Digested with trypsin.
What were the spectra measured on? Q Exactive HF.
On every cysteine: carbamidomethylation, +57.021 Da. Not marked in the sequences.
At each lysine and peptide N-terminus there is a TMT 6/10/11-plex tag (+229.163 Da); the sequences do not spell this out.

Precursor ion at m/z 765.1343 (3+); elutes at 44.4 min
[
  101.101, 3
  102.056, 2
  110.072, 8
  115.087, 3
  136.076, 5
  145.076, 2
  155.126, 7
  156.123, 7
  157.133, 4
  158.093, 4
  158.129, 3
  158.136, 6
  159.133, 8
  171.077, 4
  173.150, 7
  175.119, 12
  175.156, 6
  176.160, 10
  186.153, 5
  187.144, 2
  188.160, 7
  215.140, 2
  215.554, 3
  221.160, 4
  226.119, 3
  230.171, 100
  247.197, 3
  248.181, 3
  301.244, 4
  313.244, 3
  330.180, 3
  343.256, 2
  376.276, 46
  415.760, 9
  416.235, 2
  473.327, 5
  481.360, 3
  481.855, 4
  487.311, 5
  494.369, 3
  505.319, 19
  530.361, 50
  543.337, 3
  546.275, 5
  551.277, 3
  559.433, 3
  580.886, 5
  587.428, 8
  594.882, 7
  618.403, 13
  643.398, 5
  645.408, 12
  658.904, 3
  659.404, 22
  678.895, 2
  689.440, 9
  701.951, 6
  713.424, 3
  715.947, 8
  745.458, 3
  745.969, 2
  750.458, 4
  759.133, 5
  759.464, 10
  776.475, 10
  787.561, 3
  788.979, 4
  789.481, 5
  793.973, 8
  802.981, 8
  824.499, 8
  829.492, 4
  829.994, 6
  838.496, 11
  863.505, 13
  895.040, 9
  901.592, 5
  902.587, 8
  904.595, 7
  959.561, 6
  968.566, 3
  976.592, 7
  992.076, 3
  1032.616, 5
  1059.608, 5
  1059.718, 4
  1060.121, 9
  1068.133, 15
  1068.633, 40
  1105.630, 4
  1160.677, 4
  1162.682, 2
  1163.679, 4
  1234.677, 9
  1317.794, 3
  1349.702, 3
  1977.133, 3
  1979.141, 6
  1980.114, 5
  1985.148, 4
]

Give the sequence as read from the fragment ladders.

Precursor record: m/z 765.1343 | charge 3+ | neutral mass 2292.381 Da.

The y series is read from the C-terminus and starts from water plus a proton (19.018):
y1 376.276: +357.258 = K(+229.16)
y2 505.319: +129.043 = E
y3 618.403: +113.084 = L/I
y4 689.440: +71.037 = A
y5 776.475: +87.035 = S
y6 863.505: +87.030 = S
y7 976.592: +113.087 = L/I
y8 1105.630: +129.038 = E
y9 1234.677: +129.047 = E
y10 1349.702: +115.025 = D
What is left from the last y ion to MH+: 943.69 = tentatively K(+229.16) + K(+229.16), after taking off the terminal +229.16

The b ladder begins at 1.007 (a proton) and is read from the N-terminus:
b1 587.428: +586.421 = K(+229.16) with the terminal +229.16
b3 1059.718: +472.290 = a gap that fits D + K(+229.16) (order open)
b5 1317.794: +258.076 = tentatively E + E

From b 587.428, y 1349.702 and the neutral mass: 357.27 = K(+229.16)

Record: peptide KKDEELSSALEK, matched; mass 2292.371 Da, calculated. The masses do not tell L from I, so that choice is not read from the ladders.

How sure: 0.99
Assignments: 376.276: y1; 505.319: y2; 618.403: y3; 689.440: y4; 776.475: y5; 863.505: y6; 976.592: y7; 1105.630: y8; 1234.677: y9; 1349.702: y10; 587.428: b1; 1059.718: b3; 530.361: b3 2+; 594.882: b4 2+; 1317.794: b5; 659.404: b5 2+; 715.947: b6 2+; 759.464: b7 2+; 802.981: b8 2+; 838.496: b9 2+; 895.040: b10 2+; 959.561: b11 2+; 487.311: y2-H2O; 750.458: b7-H2O 2+; 793.973: b8-H2O 2+; 829.492: b9-H2O 2+; 559.433: a1; 759.133: p-H2O 3+; 102.056: imm. E; 230.171: intact tag; 829.994: b9-H2O 2+ M+1